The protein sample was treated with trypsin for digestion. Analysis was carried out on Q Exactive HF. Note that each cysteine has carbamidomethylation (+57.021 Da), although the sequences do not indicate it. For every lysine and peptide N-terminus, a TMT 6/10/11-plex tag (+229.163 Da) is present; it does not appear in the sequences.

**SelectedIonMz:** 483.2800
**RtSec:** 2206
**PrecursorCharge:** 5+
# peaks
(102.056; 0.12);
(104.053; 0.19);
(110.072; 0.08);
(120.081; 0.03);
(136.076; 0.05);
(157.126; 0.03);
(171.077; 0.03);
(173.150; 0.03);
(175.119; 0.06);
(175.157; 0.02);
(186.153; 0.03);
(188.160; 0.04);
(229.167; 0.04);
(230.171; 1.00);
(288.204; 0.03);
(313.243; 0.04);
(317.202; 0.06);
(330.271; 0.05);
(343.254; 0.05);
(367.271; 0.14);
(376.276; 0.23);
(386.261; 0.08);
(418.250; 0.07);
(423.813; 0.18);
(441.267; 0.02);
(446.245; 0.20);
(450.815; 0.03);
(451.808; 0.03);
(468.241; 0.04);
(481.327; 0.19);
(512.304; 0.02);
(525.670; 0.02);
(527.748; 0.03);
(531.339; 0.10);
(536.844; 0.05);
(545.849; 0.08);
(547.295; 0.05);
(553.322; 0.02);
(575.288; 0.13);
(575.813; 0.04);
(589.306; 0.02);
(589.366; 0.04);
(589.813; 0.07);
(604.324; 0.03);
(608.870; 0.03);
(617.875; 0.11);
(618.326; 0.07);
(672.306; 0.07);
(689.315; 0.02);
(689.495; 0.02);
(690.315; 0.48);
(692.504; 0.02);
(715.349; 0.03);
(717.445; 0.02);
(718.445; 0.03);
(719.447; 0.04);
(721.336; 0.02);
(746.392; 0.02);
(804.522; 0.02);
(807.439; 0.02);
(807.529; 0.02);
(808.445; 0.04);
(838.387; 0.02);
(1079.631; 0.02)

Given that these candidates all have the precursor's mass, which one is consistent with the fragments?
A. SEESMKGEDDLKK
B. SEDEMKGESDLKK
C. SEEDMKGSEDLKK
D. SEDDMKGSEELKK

C.

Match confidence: 0.90
Peaks accounted for: 102.056 imm. E, 104.053 imm. M, 230.171 cleaved tag, 317.202 b(1), 367.271 y(2) 2+, 376.276 y(1), 418.250 a(2), 423.813 y(3) 2+, 446.245 b(2), 481.327 y(4) 2+, 531.339 y(8) 3+, 536.844 y(5)-H2O 2+, 545.849 y(5) 2+, 547.295 a(3), 575.288 b(3), 589.366 y(6) 2+, 589.813 b(6) 2+, 608.870 y(7)-H2O 2+, 617.875 y(7) 2+, 618.326 b(7) 2+, 672.306 b(4)-H2O, 690.315 b(4)